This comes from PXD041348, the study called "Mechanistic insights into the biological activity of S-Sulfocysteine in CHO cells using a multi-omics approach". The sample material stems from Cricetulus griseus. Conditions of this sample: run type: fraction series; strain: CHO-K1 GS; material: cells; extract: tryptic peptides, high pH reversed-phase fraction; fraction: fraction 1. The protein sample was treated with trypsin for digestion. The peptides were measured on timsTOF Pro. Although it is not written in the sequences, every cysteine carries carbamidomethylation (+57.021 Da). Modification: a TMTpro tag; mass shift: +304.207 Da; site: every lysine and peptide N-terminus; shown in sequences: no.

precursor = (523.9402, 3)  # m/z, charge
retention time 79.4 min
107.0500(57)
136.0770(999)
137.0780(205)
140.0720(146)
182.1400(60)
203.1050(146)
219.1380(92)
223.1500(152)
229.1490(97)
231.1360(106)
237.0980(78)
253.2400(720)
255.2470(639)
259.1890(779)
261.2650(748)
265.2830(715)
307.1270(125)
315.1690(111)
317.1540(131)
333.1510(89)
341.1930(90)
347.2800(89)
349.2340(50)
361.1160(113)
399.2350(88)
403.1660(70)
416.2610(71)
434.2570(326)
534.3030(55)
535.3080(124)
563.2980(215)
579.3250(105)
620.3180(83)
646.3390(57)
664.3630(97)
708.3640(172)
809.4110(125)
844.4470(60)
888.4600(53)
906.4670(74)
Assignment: EETPTEYLQR, probability 99%
Mods: only the fixed ones | Monoisotopic mass: 1568.8007 Da | Bond coverage: 7 of 9 | Neutral mass: 1568.799 Da
Interpreted peaks: imm Y at 136.0770; y3-NH3 at 399.2350; y3 at 416.2610; b1 at 434.2570; a2 at 535.3080; b2 at 563.2980; y4 at 579.3250; b3-H2O at 646.3390; y5 at 708.3640; y6 at 809.4110; y7-H2O at 888.4600; y7 at 906.4670